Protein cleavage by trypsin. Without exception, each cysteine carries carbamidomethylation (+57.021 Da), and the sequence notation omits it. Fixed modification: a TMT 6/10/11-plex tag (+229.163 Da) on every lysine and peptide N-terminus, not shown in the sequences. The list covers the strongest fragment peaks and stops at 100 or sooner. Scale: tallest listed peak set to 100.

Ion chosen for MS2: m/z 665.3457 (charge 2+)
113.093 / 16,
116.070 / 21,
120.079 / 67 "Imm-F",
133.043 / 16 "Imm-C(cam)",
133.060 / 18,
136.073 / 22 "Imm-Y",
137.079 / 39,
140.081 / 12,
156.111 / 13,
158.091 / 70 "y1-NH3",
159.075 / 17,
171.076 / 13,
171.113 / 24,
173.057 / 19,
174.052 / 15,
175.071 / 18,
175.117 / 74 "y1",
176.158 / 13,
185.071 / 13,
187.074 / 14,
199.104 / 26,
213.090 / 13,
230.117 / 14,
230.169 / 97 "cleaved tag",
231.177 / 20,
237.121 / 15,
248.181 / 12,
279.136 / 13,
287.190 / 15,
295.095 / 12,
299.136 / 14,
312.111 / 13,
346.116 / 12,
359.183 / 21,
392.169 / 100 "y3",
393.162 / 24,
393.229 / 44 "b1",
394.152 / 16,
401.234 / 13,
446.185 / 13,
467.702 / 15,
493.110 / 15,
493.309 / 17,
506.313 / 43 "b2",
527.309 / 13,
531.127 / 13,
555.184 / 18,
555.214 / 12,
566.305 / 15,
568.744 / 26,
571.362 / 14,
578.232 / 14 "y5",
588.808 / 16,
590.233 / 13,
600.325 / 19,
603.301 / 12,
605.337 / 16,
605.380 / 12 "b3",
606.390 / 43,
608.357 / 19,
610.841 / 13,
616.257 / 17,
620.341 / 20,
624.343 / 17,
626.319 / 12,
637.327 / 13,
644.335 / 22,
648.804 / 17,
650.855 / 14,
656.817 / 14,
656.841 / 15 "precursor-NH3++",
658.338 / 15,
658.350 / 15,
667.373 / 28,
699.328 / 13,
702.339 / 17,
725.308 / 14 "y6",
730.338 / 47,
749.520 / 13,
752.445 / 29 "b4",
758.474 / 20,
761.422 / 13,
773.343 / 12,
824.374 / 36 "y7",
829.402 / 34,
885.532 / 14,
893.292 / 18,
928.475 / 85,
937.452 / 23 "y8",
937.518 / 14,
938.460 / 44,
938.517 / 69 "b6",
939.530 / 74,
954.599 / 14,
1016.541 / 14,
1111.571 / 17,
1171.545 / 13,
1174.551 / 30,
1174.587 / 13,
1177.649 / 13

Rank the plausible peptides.
YIVFADGCR
Est. probability: 99%

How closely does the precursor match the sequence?
Using the theoretical m/z of 665.3448, one obtains an error of +1.4 ppm.

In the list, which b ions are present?
b1, b2, b3, b4 and b6.